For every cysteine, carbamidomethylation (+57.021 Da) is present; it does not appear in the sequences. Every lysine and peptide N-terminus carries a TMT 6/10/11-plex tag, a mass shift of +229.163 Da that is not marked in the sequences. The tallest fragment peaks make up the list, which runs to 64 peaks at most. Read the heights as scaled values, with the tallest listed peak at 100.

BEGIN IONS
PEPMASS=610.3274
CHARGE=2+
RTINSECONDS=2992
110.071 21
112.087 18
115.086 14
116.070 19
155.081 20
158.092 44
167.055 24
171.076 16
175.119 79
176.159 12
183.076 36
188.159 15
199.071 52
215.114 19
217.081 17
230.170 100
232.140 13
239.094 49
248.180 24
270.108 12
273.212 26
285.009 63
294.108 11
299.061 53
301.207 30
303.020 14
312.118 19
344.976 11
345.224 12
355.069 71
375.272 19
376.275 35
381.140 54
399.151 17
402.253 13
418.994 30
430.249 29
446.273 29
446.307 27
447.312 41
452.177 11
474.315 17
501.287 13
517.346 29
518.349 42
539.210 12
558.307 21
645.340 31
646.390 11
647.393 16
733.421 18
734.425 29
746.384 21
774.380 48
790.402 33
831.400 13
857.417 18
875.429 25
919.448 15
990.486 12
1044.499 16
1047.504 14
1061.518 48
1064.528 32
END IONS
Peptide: AEAGSETLGR [99%]
Mods: only the fixed ones
Mass error: -0.4 ppm
Explained intensity: 36%
Backbone bonds with an ion: 9 of 9
Protein match: Protein TASOR 2 (TASOR2, Q5VWN6)
Position in protein: 1803-1812
Peak assignments: 175.119 = y1, 232.140 = y2, 345.224 = y3, 446.273 = y4, 790.402 = y8, 919.448 = y9, 301.207 = b1, 430.249 = b2, 501.287 = b3, 558.307 = b4, 645.340 = b5, 774.380 = b6, 875.429 = b7, 158.092 = y1-NH3, 215.114 = y2-NH3, 857.417 = b7-H2O, 273.212 = a1, 402.253 = a2, 746.384 = a6, 112.087 = R-NH3 immonium, 230.170 = whole tag

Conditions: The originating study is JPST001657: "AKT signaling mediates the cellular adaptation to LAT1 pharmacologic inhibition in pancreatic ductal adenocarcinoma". The sample derives from Homo sapiens. Experimental condition: strain: MIA PaCa-2; material: cells. The protein sample was treated with trypsin for digestion. Instrument of acquisition: Q Exactive.